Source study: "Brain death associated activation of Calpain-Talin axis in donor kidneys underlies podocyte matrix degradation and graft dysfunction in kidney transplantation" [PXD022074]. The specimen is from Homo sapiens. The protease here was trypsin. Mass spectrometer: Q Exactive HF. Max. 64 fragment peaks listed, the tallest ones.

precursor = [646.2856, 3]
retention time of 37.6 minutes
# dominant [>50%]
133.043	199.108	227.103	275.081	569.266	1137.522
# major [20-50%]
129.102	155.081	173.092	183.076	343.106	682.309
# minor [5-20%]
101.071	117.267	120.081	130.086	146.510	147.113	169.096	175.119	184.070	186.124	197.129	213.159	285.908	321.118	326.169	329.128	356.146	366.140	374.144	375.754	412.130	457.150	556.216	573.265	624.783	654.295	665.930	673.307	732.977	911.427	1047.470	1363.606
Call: EAC(cam)NVPEPEEKFNMDK (highly likely, 90%)
Molecular formula: C81H125N21O30S2
Calculated monoisotopic mass: 1935.8343 Da
Precursor mass error: +0.4 ppm
Explained intensity: 78%
Cleavages seen: 5 of 15
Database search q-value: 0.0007
From protein: Ras GTPase-activating-like protein IQGAP2 (IQGAP2, Q13576)
Location: 1181-1196
Organism: Homo sapiens
Stretches of unproven order: E1-V5, P6-E7, P8-E9, E10-K11, F12-D15
Matched peaks: 147.113 = y1, 654.295 = y5, 911.427 = y7, 1137.522 = y9, 569.266 = y9^2, 1363.606 = y11, 682.309 = y11^2, 129.102 = y1-H2O, 130.086 = y1-NH3, 624.783 = y10-H2O^2, 673.307 = y11-H2O^2, 183.076 = b2-H2O, 343.106 = b3-H2O, 457.150 = b4-H2O, 556.216 = b5-H2O, 173.092 = a2, 197.129 = int(VP), 199.108 = int(PE-CO), 227.103 = int(PE), 275.081 = int(C(cam)N), 326.169 = int(VPE), 356.146 = int(EPE), 120.081 = imm(F), 133.043 = imm(C(cam))